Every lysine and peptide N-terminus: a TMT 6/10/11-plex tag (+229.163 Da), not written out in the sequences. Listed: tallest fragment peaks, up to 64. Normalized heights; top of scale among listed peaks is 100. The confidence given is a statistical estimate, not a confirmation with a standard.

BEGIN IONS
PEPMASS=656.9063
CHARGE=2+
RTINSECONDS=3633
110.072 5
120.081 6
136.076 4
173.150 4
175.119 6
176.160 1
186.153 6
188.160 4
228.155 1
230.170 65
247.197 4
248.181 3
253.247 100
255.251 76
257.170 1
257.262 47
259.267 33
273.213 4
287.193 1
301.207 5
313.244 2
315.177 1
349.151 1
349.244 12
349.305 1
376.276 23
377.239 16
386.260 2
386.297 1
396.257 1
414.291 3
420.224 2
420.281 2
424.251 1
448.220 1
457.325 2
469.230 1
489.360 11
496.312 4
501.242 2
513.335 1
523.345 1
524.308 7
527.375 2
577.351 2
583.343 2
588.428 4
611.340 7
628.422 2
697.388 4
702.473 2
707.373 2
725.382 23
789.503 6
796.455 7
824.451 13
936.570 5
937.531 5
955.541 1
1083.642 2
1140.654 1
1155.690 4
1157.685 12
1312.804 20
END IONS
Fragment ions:
376.276  y1 +K
489.360  y2 +I
588.428  y3 +V
702.473  y4 +N
789.503  y5 +S
936.570  y6 +F
377.239  b1 +F
524.308  b2 +F
611.340  b3 +S
725.382  b4 +N
824.451  b5 +V
937.531  b6 +I
707.373  b4-18
349.244  a1
496.312  a2
583.343  a3
697.388  a4
796.455  a5
1312.804  precursor
349.151  int FSN
448.220  int FSNV
120.081  Imm-F
230.170  cleaved tag
Peptide call: FFSNVIK [99%]
Modifications: only the fixed ones
Elemental formula: C58[13C]8H103N11[15N]2O14
Error: +1.8 ppm
Share of listed intensity explained: 41%
Cleavages seen: 6 of 6
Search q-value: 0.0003
Precursor neutral mass: 1311.798 Da
Order not fixed by the main ion series: none

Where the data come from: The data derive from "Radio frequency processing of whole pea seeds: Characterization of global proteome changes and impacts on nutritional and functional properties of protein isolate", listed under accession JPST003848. The sample was obtained from Lathyrus oleraceus subsp. oleraceus. Sample details: material: seed protein isolate. The proteins were cleaved with trypsin. The instrument in this experiment was Q Exactive.